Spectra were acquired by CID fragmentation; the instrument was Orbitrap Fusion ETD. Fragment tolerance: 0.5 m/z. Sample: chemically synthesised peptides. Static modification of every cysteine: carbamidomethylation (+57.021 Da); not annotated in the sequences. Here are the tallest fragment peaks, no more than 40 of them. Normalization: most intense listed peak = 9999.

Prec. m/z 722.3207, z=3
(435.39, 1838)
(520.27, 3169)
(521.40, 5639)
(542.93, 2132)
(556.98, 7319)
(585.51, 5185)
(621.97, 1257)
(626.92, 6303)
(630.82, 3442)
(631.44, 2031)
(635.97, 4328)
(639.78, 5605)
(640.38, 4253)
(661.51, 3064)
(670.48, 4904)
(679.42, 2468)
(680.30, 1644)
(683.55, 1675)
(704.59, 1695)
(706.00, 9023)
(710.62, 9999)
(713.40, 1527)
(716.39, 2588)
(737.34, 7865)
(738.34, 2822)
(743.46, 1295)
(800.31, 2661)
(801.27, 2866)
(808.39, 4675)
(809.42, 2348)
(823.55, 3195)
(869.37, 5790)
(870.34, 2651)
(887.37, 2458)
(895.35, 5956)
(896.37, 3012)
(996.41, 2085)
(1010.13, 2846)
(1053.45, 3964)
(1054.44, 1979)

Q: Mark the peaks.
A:
520.27: y4
680.30: y5 +C
737.34: y6 +G
808.39: y7 +A
895.35: y8 +S
996.41: y9 +T
1053.45: y10 +G
639.78: y13++ +PGA
683.55: y14++ +S
800.31: b8
887.37: b9 +S
521.40: b11++ +PG
556.98: b12++ +A
585.51: b13++ +G
635.97: b14++ +T
679.42: b15++ +S
743.46: b17++ +AG
823.55: b18++ +C
1010.13: b21++ +PFE
869.37: b9-H2O
630.82: b20+++ or y13-H2O++
716.39: p-H2O+++
738.34: y6 iso1
809.42: y7 iso1
896.37: y8 iso1
1054.44: y10 iso1

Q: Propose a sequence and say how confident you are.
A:
1. [-17.0265]-QASQHHGASPGAGTSAGCPFEK, 0.99

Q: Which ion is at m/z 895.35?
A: That's y8 at m/z 895.35, in other words the last 8 residues (SAGCPFEK), charge 1+.

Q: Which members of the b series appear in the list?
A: b8, b9, b11, b12, b13, b14, b15, b17, b18 and b21.